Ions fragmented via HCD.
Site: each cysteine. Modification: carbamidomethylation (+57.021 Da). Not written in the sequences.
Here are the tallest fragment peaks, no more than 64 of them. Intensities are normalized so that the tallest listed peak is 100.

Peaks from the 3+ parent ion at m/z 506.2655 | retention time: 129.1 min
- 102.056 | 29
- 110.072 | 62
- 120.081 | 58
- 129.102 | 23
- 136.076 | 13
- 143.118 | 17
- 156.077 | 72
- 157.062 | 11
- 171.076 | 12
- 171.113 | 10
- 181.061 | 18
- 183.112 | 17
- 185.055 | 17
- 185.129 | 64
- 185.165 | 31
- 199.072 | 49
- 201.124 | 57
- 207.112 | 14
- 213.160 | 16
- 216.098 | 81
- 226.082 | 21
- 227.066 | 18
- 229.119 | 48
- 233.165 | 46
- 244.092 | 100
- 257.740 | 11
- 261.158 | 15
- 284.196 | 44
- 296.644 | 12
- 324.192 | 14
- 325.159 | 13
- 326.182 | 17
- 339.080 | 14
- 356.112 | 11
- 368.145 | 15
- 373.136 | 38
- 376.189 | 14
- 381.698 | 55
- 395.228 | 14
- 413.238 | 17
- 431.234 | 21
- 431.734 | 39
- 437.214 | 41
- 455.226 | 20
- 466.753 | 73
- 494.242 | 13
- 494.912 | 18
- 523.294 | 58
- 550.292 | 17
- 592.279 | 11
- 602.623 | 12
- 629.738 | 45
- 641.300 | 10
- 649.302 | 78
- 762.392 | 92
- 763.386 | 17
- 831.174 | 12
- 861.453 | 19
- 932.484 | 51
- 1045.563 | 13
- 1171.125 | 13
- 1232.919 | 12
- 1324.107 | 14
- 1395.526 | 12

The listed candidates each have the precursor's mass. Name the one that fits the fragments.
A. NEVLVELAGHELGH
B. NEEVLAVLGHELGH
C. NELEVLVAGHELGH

(B)

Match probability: 99%
Peaks accounted for:
156.077: y1+
326.182: y3+
455.226: y4+
592.279: y5+
296.644: y5++
649.302: y6+
325.159: y6++
762.392: y7+
381.698: y7++
861.453: y8+
431.234: y8++
932.484: y9+
466.753: y9++
1045.563: y10+
523.294: y10++
244.092: b2+
373.136: b3+
437.214: y4-H2O+
226.082: b2-H2O+
227.066: b2-NH3+
356.112: b3-NH3+
216.098: a2+
143.118: internal AV-CO
171.113: internal AV
185.129: internal LA
185.165: internal VL-CO
201.124: internal EV-CO
213.160: internal VL
229.119: internal EV
284.196: internal VLA
413.238: internal EVLA
102.056: immonium E
110.072: immonium H